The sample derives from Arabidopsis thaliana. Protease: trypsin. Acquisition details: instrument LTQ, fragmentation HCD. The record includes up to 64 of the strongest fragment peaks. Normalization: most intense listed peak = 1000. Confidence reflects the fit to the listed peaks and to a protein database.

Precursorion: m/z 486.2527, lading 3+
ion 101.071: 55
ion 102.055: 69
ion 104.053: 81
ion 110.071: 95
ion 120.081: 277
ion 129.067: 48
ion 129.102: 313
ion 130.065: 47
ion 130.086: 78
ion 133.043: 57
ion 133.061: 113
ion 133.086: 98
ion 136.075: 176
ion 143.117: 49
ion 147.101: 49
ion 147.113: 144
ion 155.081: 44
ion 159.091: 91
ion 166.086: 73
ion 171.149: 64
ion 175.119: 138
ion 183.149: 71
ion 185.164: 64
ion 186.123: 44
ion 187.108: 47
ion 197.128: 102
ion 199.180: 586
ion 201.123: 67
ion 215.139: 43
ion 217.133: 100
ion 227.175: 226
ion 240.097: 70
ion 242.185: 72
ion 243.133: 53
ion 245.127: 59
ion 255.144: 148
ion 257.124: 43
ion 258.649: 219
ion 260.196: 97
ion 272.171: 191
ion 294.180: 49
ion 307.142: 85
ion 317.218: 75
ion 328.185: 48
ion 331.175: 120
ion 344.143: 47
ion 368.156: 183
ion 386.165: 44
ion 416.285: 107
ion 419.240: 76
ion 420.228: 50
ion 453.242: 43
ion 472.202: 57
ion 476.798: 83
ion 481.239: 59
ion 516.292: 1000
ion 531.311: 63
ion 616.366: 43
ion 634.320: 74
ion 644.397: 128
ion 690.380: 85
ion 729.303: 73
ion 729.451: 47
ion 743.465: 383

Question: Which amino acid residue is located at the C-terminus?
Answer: Arginine (R).

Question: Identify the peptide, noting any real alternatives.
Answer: EQQIDDLVPFPR (99%)

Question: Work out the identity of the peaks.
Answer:
101.071 imm Q
102.055 a1
120.081 imm F
175.119 y1
240.097 b2-H2O
255.144 y2-NH3
258.649 y4++
272.171 y2
328.185 int DLV
344.143 int IDD
368.156 b3-H2O
386.165 b3
419.240 y3
472.202 int QIDD
481.239 b4-H2O
516.292 y4
729.303 b6

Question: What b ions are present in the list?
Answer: b3 and b6.

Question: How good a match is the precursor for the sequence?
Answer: Theoretical m/z 486.2525; mass error +0.3 ppm.